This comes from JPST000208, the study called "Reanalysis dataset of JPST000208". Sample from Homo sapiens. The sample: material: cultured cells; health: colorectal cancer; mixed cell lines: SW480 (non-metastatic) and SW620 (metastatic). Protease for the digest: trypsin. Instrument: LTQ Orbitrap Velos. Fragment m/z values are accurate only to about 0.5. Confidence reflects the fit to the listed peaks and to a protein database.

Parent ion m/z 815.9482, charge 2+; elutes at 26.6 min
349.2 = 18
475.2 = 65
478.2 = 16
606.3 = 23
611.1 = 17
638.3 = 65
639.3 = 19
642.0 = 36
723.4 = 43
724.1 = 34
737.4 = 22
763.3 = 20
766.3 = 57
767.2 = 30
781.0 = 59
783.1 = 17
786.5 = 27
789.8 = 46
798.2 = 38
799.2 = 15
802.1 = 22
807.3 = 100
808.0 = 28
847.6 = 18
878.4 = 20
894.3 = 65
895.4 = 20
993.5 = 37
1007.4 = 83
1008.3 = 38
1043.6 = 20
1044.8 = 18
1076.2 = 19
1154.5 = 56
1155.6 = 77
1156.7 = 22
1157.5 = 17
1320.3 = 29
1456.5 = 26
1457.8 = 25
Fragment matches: 475.2 y3 +YHR; 638.3 y4 +Y; 766.3 y5 +K; 894.3 y6 +Q; 1007.4 y7 +L; 1154.5 y8 +F; 642.0 y9++ +K; 723.4 y10++ +Y; 349.2 b3 +GKY; 737.4 b6 +KFL; 993.5 b8 +QK; 1456.5 b11 +YYH; 606.3 b5-H2O; 639.3 y4 iso1; 767.2 y5 iso1; 895.4 y6 iso1; 1008.3 y7 iso1
Hits:
1. GKYKFLQKYYHR, 99%
PTMs: none
Error: +2.4 ppm
Matched intensity: 50%
Backbone bonds with an ion: 9 of 11
Protein: Microfibrillar-associated protein 1 (MFAP1, P55081)
Location: 333-344
Protein's organism: Homo sapiens
Neutral mass: 1629.882 Da
Stretches of unproven order: G1-K2, Y10-H11